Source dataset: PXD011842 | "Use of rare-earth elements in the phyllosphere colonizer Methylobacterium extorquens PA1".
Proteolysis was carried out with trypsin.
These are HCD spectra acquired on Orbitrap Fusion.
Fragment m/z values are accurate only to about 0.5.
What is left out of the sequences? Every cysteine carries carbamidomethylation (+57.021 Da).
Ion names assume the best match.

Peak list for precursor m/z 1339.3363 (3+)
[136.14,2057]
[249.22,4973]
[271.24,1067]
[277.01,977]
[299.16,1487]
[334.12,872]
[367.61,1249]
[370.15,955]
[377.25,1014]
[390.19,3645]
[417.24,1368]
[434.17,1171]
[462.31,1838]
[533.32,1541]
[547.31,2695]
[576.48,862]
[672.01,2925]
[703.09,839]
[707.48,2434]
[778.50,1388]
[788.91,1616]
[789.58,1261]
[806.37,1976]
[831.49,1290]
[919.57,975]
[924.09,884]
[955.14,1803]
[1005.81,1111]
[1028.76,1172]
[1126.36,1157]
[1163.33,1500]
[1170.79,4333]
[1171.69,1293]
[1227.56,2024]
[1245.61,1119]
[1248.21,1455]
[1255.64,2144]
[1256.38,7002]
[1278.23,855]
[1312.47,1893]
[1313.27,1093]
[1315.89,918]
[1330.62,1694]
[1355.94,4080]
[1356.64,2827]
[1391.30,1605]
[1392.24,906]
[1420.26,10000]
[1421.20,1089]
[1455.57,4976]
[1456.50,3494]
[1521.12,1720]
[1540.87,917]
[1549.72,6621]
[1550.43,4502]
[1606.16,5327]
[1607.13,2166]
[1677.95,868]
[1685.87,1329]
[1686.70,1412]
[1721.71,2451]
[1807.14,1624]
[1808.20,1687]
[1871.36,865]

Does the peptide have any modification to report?
None.

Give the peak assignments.
390.19 y3 +SQR, 576.48 y5 +AD, 367.61 y7^2 +SA, 831.49 y8 +P, 672.01 y13^2, 707.48 y14^2 +A, 788.91 y15^2 +Y, 955.14 y18^2 +GQF, 1028.76 y19^2 +F, 1170.79 y22^2 +GNL, 1227.56 y23^2 +L, 1255.64 y24^2 +G, 1312.47 y25^2 +I, 1355.94 y26^2 +S, 1391.30 y27^2 +A, 1455.57 y29^2 +AG, 1521.12 y30^2 +M, 1549.72 y31^2 +G, 1606.16 y32^2 +L, 1721.71 y34^2 +AC, 277.01 b2 +YI, 334.12 b3 +G, 462.31 b5 +AG, 806.37 b8 +LAC, 919.57 b9 +L, 249.22 a2, 377.25 a4, 434.17 a5, 547.31 a6, 136.14 immonium Y

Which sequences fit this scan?
1) YIGAGLACLGMAGASIGLGNLFGQFYAGALRNPSAADSQR, 99%

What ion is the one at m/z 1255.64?
The peak at m/z 1255.64 is y24^2: the last 24 residues (GLGNLFGQFYAGALRNPSAADSQR), charge 2+.

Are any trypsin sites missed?
The enzyme failed to cut after R31, giving a count of 1.

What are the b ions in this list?
b2, b3, b5, b8 and b9.